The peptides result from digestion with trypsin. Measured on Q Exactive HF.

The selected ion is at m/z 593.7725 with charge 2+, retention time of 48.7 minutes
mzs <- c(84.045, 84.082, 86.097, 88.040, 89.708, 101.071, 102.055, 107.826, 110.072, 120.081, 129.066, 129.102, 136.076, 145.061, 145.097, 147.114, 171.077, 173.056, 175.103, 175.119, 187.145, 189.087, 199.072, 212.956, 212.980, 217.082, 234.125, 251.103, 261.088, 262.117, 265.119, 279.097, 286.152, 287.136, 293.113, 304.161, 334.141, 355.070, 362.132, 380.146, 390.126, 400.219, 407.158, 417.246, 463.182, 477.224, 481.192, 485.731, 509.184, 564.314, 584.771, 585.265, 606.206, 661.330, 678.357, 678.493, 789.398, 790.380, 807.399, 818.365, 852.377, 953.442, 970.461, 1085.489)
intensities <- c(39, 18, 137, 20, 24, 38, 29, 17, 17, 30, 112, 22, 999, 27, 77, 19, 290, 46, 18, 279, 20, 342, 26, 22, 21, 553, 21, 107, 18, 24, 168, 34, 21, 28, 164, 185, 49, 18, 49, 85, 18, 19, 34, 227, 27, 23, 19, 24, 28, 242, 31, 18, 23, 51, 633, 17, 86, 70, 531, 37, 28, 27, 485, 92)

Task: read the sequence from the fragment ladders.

With a charge of 2+, the precursor at m/z 593.7725 amounts to 1185.530 Da as a neutral molecule.

The y ions, taken from the C-terminus, build up from water plus a proton (19.018):
y1 175.119: +156.101 = R
y2 304.161: +129.042 = E
y3 417.246: +113.085 = L/I
y4 564.314: +147.068 = F
y5 678.357: +114.043 = N
y6 807.399: +129.042 = E
y7 970.461: +163.062 = Y
y8 1085.489: +115.028 = D
Interval from the last y ion to the full peptide (MH+): 101.05 = T

b ions read from the N-terminal end; the starting point is a proton (1.007):
b2 217.082: +216.075 = a gap that fits D + T, or E + S (order open)
b3 380.146: +163.064 = Y
b4 509.184: +129.038 = E

Calculated mass 1185.530 Da; matched peptide TDYENFIER. Caveat: nothing in these steps tells L from I.

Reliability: 0.99
Labelled peaks: 175.119 -> y1, 304.161 -> y2, 417.246 -> y3, 564.314 -> y4, 678.357 -> y5, 807.399 -> y6, 970.461 -> y7, 485.731 -> y7^2, 1085.489 -> y8, 217.082 -> b2, 380.146 -> b3, 509.184 -> b4, 286.152 -> y2-18, 287.136 -> y2-17, 400.219 -> y3-17, 661.330 -> y5-17, 953.442 -> y7-17, 477.224 -> y7-17^2, 199.072 -> b2-18, 362.132 -> b3-18, 606.206 -> b5-17, 189.087 -> a2, 481.192 -> a4, 584.771 -> precursor-18^2, 585.265 -> precursor-17^2, 234.125 -> int(NF-28), 251.103 -> int(DY-28), 262.117 -> int(NF), 265.119 -> int(YE-28), 279.097 -> int(DY), 293.113 -> int(YE), 407.158 -> int(YEN), 84.045 -> imm E-18, 86.097 -> imm L/I, 88.040 -> imm D, 102.055 -> imm E, 120.081 -> imm F, 136.076 -> imm Y